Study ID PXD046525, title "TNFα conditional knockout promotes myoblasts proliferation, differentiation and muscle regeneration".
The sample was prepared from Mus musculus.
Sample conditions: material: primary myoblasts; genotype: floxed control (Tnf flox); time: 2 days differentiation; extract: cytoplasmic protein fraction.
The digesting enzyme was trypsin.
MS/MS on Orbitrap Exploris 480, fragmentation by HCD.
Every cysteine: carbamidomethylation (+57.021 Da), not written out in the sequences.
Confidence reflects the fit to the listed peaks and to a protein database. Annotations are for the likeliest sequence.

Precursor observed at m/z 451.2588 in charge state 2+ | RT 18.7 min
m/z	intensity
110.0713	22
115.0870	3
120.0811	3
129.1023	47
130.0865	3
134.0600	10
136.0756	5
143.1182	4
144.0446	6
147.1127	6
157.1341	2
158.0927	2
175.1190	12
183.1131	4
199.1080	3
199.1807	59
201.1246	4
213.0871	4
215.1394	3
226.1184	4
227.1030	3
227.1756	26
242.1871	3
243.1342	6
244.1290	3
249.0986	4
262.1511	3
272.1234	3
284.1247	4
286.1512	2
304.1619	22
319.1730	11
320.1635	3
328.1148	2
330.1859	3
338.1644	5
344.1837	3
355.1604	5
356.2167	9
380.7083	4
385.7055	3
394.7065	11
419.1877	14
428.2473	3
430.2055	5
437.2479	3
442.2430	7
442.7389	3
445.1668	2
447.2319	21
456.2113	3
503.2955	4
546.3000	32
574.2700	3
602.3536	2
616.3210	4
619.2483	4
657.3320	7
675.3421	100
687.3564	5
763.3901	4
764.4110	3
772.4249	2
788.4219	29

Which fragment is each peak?
* 158.0927 = y1-NH3
* 175.1190 = y1
* 199.1807 = a2
* 215.1394 = internal LE-CO
* 227.1756 = b2
* 243.1342 = internal LE
* 262.1511 = y2
* 319.1730 = y3
* 356.2167 = b3
* 430.2055 = y4-NH3
* 447.2319 = y4
* 546.3000 = y5
* 657.3320 = y6-H2O
* 675.3421 = y6
* 788.4219 = y7

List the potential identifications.
LLEVQGSR 99%

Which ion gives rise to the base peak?
The annotation at m/z 675.3421 is y6, which stands for the last 6 residues (EVQGSR), charge 1+.

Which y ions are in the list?
y1, y2, y3, y4, y5, y6 and y7.